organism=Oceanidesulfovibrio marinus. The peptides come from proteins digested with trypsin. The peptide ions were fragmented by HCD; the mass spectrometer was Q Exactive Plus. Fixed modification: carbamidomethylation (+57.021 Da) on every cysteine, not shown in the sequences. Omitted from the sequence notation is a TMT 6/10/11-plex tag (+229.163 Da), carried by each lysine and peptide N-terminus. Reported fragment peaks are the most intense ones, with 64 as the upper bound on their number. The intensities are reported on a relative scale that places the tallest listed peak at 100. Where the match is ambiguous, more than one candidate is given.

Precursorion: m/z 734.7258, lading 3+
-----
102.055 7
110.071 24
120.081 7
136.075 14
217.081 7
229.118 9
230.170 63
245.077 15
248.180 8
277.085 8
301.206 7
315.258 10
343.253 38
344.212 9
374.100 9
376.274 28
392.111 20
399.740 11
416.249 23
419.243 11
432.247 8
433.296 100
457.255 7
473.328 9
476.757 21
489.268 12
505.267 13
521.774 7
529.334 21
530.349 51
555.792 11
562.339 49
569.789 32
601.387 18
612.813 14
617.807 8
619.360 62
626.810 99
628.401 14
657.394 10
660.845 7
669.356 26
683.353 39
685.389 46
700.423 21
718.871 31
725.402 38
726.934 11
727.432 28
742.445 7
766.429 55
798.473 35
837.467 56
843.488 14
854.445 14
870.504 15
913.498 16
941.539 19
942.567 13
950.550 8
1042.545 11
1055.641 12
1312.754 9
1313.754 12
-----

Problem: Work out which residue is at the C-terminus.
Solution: The residue is lysine (K).

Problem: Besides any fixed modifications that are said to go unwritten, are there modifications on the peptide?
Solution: No, nothing to report.

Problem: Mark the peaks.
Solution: 376.27 [y1+ +K]; 433.30 [y2+ +G]; 562.34 [y3+ +E]; 619.36 [y4+ +G]; 766.43 [y5+ +F]; 950.55 [y7+ +IA]; 343.25 [b1+ +L]; 700.42 [b4+ +PPY]; 419.24 [b5++ +H]; 476.76 [b6++ +D]; 505.27 [b7++ +G]; 569.79 [b8++ +E]; 626.81 [b9++ +N]; 683.35 [b10++ +I]; 718.87 [b11++ +A]; 617.81 [b9-H2O++]; 315.26 [a1+]; 102.06 [imm(E)]; 110.07 [imm(H)]; 120.08 [imm(F)]; 136.08 [imm(Y)]; 230.17 [tag ion]

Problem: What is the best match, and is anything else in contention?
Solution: LPPYHDGENIAFGEGK
ID confidence: 0.99
Looks chimeric with: AMGPVIDEM[+15.9949]ASEYEGK (3+, m/z 734.37): 432.25 [b2+]; 489.27 [b3+]; 685.39 [b5+]; 725.40 [y4+]; 798.47 [b6+]; 854.45 [y5+]; 913.50 [b7+]; 1042.55 [b8+]